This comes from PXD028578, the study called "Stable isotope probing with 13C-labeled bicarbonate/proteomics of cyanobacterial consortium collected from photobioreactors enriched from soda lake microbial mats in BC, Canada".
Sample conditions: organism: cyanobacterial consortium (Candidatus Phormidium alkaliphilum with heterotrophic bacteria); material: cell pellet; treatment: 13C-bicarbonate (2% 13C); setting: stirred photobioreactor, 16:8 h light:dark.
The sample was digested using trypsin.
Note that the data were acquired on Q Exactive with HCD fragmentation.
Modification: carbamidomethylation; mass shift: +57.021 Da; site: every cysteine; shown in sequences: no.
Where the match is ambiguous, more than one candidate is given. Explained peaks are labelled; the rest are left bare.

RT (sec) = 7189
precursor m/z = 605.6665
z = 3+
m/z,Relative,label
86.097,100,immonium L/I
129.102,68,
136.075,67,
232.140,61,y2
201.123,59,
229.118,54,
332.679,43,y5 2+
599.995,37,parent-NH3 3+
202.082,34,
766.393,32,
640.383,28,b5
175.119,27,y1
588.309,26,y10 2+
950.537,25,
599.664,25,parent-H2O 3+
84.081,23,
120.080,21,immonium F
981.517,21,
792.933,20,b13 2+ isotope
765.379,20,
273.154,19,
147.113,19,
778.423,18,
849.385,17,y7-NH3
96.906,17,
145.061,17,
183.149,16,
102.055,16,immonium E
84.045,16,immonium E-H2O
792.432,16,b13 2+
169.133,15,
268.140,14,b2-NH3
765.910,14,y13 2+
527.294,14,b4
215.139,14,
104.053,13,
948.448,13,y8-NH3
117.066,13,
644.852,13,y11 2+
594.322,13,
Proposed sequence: QRLELPIVSDRFEGR
Probability correct: 90%
Mods: none; Elemental formula: C79H131N25O24; Monoisotopic mass: 1813.9799 Da; Explained intensity: 48%; Bond coverage: 6 of 14; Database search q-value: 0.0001; Neutral mass: 1813.978 Da; Stretches of unproven order: Q1-R2, L3-E4, P6-D10, R11-E13